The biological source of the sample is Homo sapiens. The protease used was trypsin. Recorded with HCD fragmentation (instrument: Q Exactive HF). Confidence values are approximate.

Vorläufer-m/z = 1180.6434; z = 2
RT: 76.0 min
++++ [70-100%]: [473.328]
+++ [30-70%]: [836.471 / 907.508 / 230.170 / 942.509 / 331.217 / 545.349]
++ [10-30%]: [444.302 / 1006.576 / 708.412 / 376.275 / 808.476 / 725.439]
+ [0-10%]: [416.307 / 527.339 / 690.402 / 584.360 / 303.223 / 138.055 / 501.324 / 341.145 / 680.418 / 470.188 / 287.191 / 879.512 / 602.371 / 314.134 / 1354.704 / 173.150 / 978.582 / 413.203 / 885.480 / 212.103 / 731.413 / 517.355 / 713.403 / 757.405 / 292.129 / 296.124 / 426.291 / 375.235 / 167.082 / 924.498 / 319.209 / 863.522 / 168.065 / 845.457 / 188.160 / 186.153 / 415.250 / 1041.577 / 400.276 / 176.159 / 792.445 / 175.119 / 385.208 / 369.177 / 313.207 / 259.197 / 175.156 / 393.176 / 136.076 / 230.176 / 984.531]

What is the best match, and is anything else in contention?
(tmt)-TITYQAVPSEVPNEEPK(tmt) 99%

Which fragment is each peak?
[(376.275, "y1"), (473.328, "y2"), (602.371, "y3"), (731.413, "y4"), (845.457, "y5"), (942.509, "y6"), (1041.577, "y7"), (1354.704, "y10"), (331.217, "b1"), (444.302, "b2"), (545.349, "b3"), (708.412, "b4"), (836.471, "b5"), (907.508, "b6"), (1006.576, "b7"), (584.360, "y3-18"), (713.403, "y4-18"), (924.498, "y6-18"), (426.291, "b2-18"), (527.339, "b3-18"), (690.402, "b4-18"), (303.223, "a1"), (416.307, "a2"), (517.355, "a3"), (680.418, "a4"), (808.476, "a5"), (879.512, "a6"), (978.582, "a7"), (212.103, "internal PN"), (292.129, "internal YQ"), (296.124, "internal PSE-18"), (314.134, "internal PSE"), (341.145, "internal PNE"), (393.176, "internal TYQ"), (413.203, "internal VPSE"), (470.188, "internal PNEE"), (136.076, "imm(Y)"), (230.170, "cleaved tag")]

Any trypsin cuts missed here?
The peptide contains none.